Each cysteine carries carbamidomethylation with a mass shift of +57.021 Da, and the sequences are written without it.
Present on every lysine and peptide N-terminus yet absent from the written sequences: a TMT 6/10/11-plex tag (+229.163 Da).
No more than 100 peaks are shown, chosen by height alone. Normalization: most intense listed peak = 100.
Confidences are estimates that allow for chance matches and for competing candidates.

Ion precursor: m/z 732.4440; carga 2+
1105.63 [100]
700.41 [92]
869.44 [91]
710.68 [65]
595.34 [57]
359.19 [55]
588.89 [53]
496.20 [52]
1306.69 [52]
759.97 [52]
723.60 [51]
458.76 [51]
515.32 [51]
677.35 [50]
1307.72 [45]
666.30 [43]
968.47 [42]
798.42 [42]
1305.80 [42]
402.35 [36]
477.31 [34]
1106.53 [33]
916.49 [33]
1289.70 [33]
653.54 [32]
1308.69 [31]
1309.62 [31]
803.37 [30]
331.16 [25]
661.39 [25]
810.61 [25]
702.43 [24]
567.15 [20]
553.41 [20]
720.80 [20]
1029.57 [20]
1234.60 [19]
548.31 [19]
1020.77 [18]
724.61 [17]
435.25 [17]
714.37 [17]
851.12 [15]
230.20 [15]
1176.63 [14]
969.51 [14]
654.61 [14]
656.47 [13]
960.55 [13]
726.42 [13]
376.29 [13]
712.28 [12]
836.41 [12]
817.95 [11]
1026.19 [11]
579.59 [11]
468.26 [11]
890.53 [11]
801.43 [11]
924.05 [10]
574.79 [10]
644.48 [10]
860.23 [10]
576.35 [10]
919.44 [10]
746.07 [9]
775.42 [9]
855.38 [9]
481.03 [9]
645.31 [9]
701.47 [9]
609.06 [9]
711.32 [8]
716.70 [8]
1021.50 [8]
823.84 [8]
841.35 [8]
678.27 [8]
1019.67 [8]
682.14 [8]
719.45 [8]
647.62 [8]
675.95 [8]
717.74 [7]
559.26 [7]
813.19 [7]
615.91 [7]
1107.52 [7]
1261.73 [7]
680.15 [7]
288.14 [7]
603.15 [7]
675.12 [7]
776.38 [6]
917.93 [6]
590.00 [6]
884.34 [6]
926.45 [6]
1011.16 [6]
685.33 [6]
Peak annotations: y2 +LR 288.14 | y3 +F 435.25 | y4 +L 548.31 | y5 +L 661.39 | y6 +H 798.42 | y7 +A 869.44 | y8 +V 968.47 | y9 +H 1105.63 | y9++ 553.41 | b1 +E 359.19 | b2 +H 496.20 | b3 +V 595.34 | b4 +A 666.30 | b5 +H 803.37 | b5++ 402.35 | b6 +L 916.49 | b6++ 458.76 | b7 +L 1029.57 | b7++ 515.32 | b8 +F 1176.63 | b8++ 588.89 | b9 +L 1289.70 | a1 331.16 | a2 468.26 | a5 775.42 | a9 1261.73 | p-H2O++ 723.60 | y8 iso1 969.51 | y9 iso1 1106.53
ID: EHVAHLLFLR
Estimated confidence: very strong, 99%
Mods: only the fixed ones; Chemical formula: C66[13C]4H111N18[15N]O15; Theoretical neutral mass: 1462.8612 Da; Error: +8.4 ppm; Cleavages seen: 9 of 9; Protein match: Alpha-1-acid glycoprotein 2 (ORM2, P19652); Neutral mass: 1462.873 Da; Order taken from the database: none

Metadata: The analysed material came from Homo sapiens. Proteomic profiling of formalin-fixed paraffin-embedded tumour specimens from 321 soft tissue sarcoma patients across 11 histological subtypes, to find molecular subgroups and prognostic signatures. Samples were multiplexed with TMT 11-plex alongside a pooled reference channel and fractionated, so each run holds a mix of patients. Sample conditions: material: formalin-fixed paraffin-embedded tumour tissue; clinical group: soft tissue sarcoma; mixed: 10 sarcoma patient samples plus pooled reference; fraction: high-pH fraction 04. Enzymatic digestion was performed using trypsin. Fragmentation: CID; instrument: Orbitrap Fusion Lumos. Fragment m/z values are accurate only to about 0.5.